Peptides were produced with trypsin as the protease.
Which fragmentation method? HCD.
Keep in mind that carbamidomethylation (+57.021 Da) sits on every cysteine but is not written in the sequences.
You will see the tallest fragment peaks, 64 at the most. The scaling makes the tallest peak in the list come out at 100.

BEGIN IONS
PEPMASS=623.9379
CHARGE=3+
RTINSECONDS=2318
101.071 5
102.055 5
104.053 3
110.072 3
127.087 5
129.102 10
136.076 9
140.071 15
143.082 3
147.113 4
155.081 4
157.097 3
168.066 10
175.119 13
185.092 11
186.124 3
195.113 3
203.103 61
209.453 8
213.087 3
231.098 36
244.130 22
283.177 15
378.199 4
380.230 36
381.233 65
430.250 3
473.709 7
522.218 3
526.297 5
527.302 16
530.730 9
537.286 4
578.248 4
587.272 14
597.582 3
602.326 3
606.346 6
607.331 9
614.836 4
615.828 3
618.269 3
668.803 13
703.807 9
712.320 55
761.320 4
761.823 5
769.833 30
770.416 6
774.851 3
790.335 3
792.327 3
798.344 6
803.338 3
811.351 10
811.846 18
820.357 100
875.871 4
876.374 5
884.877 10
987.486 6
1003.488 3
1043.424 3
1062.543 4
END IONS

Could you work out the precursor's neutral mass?
Taking the proton mass 1.00728 off the m/z and then multiplying by 3 gives 1868.792 Da.

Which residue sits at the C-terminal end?
That is arginine (R).

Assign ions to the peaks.
imm. E (102.055), imm. H (110.072), imm. Y (136.076), y1 (175.119), a2 (203.103), b2-H2O (213.087), b2 (231.098), y7²⁺ (473.709), y8²⁺ (530.730), y9²⁺ (587.272), y10²⁺ (668.803), y11-NH3²⁺ (703.807), y11²⁺ (712.320), y12-NH3²⁺ (761.320), y12-NH3²⁺+i (761.823), y12²⁺ (769.833), y13-H2O²⁺ (811.351), y13-NH3²⁺ (811.846), y13²⁺ (820.357), y14-H2O²⁺ (875.871), y14-H2O²⁺+i (876.374), y14²⁺ (884.877)

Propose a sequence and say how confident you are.
TETDSYLNHCCGTRR (almost certain)

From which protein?
Transmembrane protease serine 11E (TMPRSS11E, Q9UL52), residues 168 to 182.

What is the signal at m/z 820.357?
Peak m/z 820.357 -> y13²⁺: the last 13 residues (TDSYLNHCCGTRR), charge 2+.

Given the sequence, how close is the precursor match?
Taking 623.9371 as the calculated m/z, the error equals +1.3 ppm.